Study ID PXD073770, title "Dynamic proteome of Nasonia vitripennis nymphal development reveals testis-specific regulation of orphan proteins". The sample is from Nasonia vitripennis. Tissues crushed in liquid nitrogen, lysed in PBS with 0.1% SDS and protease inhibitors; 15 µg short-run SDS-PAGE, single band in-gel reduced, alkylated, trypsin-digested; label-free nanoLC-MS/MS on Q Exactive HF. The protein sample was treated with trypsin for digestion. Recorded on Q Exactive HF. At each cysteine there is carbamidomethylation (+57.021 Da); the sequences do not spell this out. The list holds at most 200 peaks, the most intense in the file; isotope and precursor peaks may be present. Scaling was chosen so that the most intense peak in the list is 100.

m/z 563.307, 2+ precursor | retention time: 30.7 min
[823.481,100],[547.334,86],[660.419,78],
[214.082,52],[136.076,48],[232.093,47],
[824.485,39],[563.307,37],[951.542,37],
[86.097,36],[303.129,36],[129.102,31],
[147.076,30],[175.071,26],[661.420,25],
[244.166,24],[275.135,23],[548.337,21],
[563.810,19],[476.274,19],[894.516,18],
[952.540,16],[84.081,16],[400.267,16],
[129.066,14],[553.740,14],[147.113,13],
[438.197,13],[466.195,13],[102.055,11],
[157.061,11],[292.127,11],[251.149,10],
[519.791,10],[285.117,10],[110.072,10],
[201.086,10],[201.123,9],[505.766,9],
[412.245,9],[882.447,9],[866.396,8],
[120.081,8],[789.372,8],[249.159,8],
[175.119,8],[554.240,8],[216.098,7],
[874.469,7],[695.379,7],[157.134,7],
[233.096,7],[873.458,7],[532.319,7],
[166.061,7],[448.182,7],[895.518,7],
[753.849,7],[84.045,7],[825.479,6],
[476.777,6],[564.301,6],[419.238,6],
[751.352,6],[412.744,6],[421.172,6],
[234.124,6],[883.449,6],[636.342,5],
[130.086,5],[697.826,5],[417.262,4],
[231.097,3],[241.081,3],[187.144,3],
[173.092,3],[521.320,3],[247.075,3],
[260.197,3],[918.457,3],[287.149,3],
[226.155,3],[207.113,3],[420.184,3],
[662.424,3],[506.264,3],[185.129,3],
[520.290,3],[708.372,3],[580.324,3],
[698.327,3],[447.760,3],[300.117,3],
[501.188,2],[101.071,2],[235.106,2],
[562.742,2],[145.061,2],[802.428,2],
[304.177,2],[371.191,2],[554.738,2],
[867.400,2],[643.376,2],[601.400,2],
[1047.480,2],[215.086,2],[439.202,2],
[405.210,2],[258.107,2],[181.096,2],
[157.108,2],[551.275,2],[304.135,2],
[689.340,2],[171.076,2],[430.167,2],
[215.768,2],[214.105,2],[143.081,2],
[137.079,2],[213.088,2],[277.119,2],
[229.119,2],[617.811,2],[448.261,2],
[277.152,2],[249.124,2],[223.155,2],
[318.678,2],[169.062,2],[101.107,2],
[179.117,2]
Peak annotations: 147.113 = y1 +K | 244.166 = y2 +P | 400.267 = y3 +R | 547.334 = y4 +F | 660.419 = y5 +I | 823.481 = y6 +Y | 412.245 = y6++ | 894.516 = y7 +A | 447.760 = y7++ | 951.542 = y8 +G | 476.274 = y8++ | 519.791 = y9++ +S | 175.071 = b2 +SS | 232.093 = b3 +G | 303.129 = b4 +A | 466.195 = b5 +Y | 882.447 = b8 +IFR | 129.102 = y1-H2O | 130.086 = y1-NH3 | 226.155 = y2-H2O | 157.061 = b2-H2O | 214.082 = b3-H2O | 285.117 = b4-H2O | 448.182 = b5-H2O | 147.076 = a2 | 275.135 = a4 | 438.197 = a5 | 563.307 = p++ | 101.071 = internal GA-CO | 129.066 = internal GA | 145.061 = internal SG | 207.113 = internal AY-CO | 216.098 = internal SGA | 235.106 = internal AY | 249.159 = internal YI-CO | 277.152 = internal YI | 292.127 = internal GAY | 304.177 = internal FR | 405.210 = internal GAYI | 417.262 = internal IFR | 580.324 = internal YIFR | 84.081 = Imm-K-NH3 | 86.097 = Imm-L/I | 101.107 = Imm-K | 120.081 = Imm-F | 136.076 = Imm-Y | 137.079 = Imm-Y isotope | 215.086 = b3-H2O isotope | 233.096 = b3 isotope | 304.135 = b4 isotope | 412.744 = y6++ isotope | 439.202 = a5 isotope | 448.261 = y7++ isotope | 476.777 = y8++ isotope | 520.290 = y9++ isotope | 548.337 = y4 isotope | 563.810 = p++ isotope | 661.420 = y5 isotope | 662.424 = y5 2nd isotope | 824.485 = y6 isotope | 883.449 = b8 isotope | 895.518 = y7 isotope | 952.540 = y8 isotope
Proposed sequence: SSGAYIFRPK
Assignment confidence: 0.99
Molecular formula: C52H80N14O14
Calculated monoisotopic mass: 1124.5978 Da
Share of listed intensity explained: 78%
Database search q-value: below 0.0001
Residues whose order the peaks leave open: none